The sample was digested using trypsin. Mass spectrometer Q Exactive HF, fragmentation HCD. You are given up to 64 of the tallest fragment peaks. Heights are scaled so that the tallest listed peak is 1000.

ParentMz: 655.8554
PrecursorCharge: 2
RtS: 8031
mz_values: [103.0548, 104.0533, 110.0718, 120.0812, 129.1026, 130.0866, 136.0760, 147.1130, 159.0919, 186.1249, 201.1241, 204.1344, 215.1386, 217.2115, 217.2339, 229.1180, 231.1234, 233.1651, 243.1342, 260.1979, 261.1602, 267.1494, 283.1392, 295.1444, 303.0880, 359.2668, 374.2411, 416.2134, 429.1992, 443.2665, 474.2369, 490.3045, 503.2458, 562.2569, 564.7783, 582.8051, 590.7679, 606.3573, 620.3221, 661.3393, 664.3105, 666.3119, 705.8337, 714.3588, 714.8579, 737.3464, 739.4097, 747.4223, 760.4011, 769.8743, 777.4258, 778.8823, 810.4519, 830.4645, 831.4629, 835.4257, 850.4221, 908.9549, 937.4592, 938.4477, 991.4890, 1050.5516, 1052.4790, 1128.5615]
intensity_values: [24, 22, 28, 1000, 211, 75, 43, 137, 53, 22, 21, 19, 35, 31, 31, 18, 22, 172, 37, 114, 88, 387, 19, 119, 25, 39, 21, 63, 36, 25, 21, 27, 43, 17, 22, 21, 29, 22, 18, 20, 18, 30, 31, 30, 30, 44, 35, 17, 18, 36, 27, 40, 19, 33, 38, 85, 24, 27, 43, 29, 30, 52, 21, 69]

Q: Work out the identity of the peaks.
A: y1+ (147.1130); y2+ (204.1344); y4+ (416.2134); y5+ (503.2458); y6+ (666.3119); y7+ (737.3464); y8+ (850.4221); y9+ (937.4592); y10+ (1050.5516); b2+ (261.1602); b3+ (374.2411); y1-H2O+ (129.1026); y1-NH3+ (130.0866); y2-H2O+ (186.1249); b4-H2O+ (443.2665); a2+ (233.1651); int(LS) (201.1241); imm F (120.0812); imm Y (136.0760)

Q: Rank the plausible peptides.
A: FILSIAYSPDGK
Match confidence: secure
Looks chimeric with: FFLENGKHDEAWMVLK, 3+, precursor 655.33. Ions: y2+ (260.1979); b2+ (295.1444); y3+ (359.2668); y4+ (490.3045); y6+ (747.4223); y8+ (991.4890)